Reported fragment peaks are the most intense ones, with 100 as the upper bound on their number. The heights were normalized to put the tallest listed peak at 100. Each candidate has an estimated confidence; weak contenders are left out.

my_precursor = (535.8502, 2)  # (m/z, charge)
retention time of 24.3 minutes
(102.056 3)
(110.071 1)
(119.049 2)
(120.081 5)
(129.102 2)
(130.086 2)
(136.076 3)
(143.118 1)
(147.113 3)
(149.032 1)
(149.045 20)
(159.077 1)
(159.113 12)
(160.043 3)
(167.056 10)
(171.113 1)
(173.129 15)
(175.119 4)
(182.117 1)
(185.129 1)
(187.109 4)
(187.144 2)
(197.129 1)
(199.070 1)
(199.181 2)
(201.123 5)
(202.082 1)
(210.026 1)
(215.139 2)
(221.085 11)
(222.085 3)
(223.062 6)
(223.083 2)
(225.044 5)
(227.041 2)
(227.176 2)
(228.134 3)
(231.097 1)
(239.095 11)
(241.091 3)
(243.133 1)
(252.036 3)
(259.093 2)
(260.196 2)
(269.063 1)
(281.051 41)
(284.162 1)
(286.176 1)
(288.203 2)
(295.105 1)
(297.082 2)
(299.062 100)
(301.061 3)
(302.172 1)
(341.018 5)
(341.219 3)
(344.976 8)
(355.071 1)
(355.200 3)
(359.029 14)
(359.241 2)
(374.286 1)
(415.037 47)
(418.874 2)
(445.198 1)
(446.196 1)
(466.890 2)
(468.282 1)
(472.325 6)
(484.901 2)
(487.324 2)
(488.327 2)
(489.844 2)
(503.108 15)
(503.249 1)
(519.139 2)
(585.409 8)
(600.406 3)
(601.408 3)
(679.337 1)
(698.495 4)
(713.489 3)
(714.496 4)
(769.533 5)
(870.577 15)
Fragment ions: 870.577 y8+ | 173.129 a2+ | 585.409 y5+ | 472.325 y4+ | 769.533 y7+ | 201.123 b2+ | 698.495 y6+ | 175.119 y1+ | 355.200 b4-H2O+ | 359.241 y3+ | 288.203 y2+ | 284.162 b3-H2O+ | 302.172 b3+ | 468.282 b5-H2O+
Best match: SITALLLALR (good, 90%)
Mods: none
Elemental formula: C49H91N13O13
Calculated monoisotopic mass: 1069.6859 Da
Error: -0.1 ppm
Share of listed intensity explained: 15%
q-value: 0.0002
Protein: MutT/nudix family protein (VC_2721, Q9KNL1)
Protein positions: 191-200
Observed mass: 1069.686 Da

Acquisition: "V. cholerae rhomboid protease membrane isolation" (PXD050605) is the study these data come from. Biological source: Vibrio cholerae O1 biovar El Tor str. N16961. Proteins were digested with trypsin. The spectra were recorded on Orbitrap Fusion Lumos.